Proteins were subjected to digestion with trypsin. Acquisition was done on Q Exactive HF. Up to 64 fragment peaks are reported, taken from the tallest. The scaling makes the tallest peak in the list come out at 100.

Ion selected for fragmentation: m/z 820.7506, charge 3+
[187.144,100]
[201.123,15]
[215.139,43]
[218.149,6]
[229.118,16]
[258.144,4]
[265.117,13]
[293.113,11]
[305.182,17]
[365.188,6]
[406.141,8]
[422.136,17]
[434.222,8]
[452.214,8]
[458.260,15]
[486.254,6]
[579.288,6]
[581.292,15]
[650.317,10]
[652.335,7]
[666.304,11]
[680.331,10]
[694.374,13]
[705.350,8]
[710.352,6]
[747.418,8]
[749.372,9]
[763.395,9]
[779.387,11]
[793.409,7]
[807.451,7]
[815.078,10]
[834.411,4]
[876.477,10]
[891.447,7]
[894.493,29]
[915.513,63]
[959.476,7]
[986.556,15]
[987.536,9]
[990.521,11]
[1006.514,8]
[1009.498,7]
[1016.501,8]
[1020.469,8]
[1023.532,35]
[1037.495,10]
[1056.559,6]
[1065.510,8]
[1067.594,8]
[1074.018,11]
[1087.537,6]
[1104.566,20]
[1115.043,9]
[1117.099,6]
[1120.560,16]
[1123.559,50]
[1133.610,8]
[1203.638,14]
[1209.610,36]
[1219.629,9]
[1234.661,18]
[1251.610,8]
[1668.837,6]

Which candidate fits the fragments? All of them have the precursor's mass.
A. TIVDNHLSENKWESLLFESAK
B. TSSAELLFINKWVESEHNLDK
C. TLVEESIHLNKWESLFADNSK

A, peptide TIVDNHLSENKWESLLFESAK.

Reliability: firm
Annotation: 187.144 -> a2, 201.123 -> y2-NH3, 215.139 -> b2, 218.149 -> y2, 305.182 -> y3, 434.222 -> y4, 581.292 -> y5, 652.335 -> a6, 680.331 -> b6, 694.374 -> y6, 710.352 -> b12-H2O²⁺, 749.372 -> y19³⁺, 793.409 -> b7, 807.451 -> y7, 815.078 -> precursor-NH3³⁺, 834.411 -> y14²⁺, 876.477 -> y8-H2O, 894.493 -> y8, 959.476 -> y16²⁺, 1006.514 -> y9-NH3, 1009.498 -> b9, 1016.501 -> y17²⁺, 1023.532 -> y9, 1065.510 -> y18-NH3²⁺, 1074.018 -> y18²⁺, 1115.043 -> y19-NH3²⁺, 1123.559 -> y19²⁺, 1209.610 -> y10, 1251.610 -> b11